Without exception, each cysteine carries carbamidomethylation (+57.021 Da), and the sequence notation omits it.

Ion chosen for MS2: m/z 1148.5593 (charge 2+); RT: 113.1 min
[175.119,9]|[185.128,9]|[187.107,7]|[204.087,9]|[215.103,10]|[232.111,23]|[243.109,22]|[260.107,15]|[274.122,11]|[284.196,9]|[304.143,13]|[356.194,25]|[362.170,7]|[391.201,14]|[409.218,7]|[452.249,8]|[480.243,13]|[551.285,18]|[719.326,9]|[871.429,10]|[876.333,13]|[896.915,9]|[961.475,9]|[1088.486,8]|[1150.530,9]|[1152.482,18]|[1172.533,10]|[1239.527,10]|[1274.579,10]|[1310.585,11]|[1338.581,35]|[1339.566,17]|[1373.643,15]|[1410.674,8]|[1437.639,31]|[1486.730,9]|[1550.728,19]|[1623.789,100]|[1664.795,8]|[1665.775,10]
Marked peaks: 391.201 y3 +CVL | 304.143 b2 +RM[+15.9949] | 876.333 b7 | 1152.482 b9 +YL | 1239.527 b10 +S | 1338.581 b11 +V | 1437.639 b12 +V | 719.326 b12^2 | 1550.728 b13 +L | 1664.795 b14 +N | 896.915 b15^2 +Q | 1088.486 b9-64 | 1274.579 b11-64 | 1373.643 b12-64 | 1486.730 b13-64 | 1310.585 a11 | 356.194 LNQ internal
Potential peptides:
  RM[+15.9949]PCAEDYLSVVLNQLCVL, high
Calculated monoisotopic mass: 2295.1061 Da
Precursor mass error: -0.9 ppm
Intensity explained: 42%
Bonds covered: 10 of 18
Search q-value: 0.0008
Source protein: Albumin (ALB, P02768)
Measured neutral mass: 2295.104 Da
Cleavage: one end was not made by the enzyme
Order taken from the database: R1-M2, P3-D7, Y8-L9, C17-L19

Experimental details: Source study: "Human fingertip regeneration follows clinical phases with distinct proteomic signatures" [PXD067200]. The sample was obtained from Homo sapiens. Sample details: material: wound fluid; clinical group: fingertip amputation wound; treatment: silicone finger cap. Digestion of the proteins employed trypsin. Measurements were performed with Q Exactive HF as the instrument.